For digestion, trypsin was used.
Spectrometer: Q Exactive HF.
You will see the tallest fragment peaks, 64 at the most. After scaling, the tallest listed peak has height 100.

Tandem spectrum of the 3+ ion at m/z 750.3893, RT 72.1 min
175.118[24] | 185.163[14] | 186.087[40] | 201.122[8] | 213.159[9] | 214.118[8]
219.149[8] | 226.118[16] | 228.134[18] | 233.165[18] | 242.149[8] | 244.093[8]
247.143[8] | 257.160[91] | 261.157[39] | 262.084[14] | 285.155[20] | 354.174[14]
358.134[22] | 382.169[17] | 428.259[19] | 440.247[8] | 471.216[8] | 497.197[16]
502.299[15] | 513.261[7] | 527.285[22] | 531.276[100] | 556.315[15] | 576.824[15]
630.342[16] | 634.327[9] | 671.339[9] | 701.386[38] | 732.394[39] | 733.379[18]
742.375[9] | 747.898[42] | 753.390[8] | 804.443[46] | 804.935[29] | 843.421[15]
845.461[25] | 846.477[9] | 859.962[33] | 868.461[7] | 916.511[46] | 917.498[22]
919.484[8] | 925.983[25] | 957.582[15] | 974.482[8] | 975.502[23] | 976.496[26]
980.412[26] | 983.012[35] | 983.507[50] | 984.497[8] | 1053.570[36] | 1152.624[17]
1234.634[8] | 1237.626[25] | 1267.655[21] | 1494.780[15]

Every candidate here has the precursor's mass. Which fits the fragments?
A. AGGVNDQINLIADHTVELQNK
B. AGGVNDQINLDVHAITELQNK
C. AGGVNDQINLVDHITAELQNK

B.

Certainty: 99%
Fragment ions:
  186.087 b3
  214.118 VN internal
  228.134 IN internal
  242.149 QI internal
  244.093 DQ internal
  257.160 a4
  261.157 y2
  285.155 b4
  358.134 NDQ internal
  382.169 b5-17
  471.216 NDQI internal
  497.197 b6-17
  502.299 y4
  527.285 y9^2+
  576.824 y10^2+
  634.327 y11^2+
  732.394 y6
  747.898 y13^2+
  804.443 y14^2+
  845.461 y7
  859.962 y15-17^2+
  868.461 y15^2+
  916.511 y8
  925.983 y16^2+
  974.482 y17-17^2+
  983.012 y17^2+
  983.507 y17^2+ 13C
  1053.570 y9
  1152.624 y10
  1267.655 y11
  1494.780 y13